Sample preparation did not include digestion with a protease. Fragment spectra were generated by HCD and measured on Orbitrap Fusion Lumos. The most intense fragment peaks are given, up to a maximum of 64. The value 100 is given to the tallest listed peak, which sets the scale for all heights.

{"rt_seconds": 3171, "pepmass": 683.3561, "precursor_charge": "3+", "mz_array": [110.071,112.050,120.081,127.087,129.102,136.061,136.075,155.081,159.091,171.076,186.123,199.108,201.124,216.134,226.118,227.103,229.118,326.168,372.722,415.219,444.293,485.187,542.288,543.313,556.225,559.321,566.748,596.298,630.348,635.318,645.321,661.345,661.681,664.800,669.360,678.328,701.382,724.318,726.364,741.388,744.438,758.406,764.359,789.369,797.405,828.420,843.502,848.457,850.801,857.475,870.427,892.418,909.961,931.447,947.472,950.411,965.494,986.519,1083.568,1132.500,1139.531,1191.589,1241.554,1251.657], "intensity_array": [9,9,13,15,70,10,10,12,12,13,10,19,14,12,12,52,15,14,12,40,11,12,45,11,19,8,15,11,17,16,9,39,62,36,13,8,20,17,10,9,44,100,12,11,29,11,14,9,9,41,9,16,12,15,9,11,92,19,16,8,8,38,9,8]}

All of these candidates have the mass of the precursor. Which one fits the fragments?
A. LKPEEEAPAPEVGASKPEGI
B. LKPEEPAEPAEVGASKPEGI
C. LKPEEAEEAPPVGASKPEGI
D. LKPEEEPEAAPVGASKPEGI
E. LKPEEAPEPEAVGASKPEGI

(A)
Count the b and y ions that match: 15 for A, 10 for B, 11 for C, 9 for D and 9 for E.

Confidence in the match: 98%
Fragment matches: 415.219 (y4), 485.187 (int PEEE), 542.288 (y11²⁺), 543.313 (y5), 556.225 (int PEEEA), 596.298 (b11²⁺), 630.348 (y6), 701.382 (y7), 726.364 (b6), 758.406 (y8), 797.405 (b7), 857.475 (y9), 965.494 (b9), 986.519 (y10), 1083.568 (y11), 1191.589 (b11), 1251.657 (y13)